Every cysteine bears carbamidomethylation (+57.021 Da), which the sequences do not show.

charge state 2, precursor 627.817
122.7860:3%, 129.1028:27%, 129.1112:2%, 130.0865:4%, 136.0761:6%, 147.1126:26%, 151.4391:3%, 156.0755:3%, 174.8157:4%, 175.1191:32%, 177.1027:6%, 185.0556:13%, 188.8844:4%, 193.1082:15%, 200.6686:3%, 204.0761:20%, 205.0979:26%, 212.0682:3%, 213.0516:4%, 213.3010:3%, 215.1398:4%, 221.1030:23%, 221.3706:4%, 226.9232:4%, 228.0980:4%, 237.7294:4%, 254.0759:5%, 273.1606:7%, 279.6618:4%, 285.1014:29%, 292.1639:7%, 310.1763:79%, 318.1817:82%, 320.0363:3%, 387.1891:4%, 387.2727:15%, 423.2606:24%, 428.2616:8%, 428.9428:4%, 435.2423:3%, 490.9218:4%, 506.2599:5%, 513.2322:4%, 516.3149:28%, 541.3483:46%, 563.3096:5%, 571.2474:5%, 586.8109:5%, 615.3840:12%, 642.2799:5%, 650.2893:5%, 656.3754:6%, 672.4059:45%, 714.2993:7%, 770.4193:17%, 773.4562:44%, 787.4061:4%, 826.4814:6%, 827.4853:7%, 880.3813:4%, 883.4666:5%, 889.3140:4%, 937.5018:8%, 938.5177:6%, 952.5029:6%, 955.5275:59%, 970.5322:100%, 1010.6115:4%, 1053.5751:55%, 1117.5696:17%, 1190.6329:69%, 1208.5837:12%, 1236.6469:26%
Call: HM(ox)SINDLPVGR
Confidence: 0.99
Elemental formula: C52H87N17O17S
Matched intensity: 30%
Bond coverage: 7 of 10
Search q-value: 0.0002
From protein: thioredoxin-dependent peroxiredoxin (LOC113495017, A0A7E5VM30)
Protein positions: 167-177
Protein's organism: Trichoplusia ni
Peak assignments:
175.12 → y1
221.10 → b2-CH4SO
285.10 → b2
428.26 → y4
541.35 → y5
650.29 → b6-CH4SO
656.38 → y6
714.30 → b6
770.42 → y7
970.53 → y9
1053.58 → y10-CH4SO
1117.57 → y10

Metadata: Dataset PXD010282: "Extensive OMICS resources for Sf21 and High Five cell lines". The study's record names Spodoptera frugiperda and Trichoplusia ni. The sample: strain: High Five; material: cells; extract: tryptic peptides, high pH reversed-phase prefractionated; method: MaxQuant Andromeda peak list, HCD FTMS. Digested with trypsin. Fragment peaks have been charge-reduced to 1+ wherever their charge could be determined.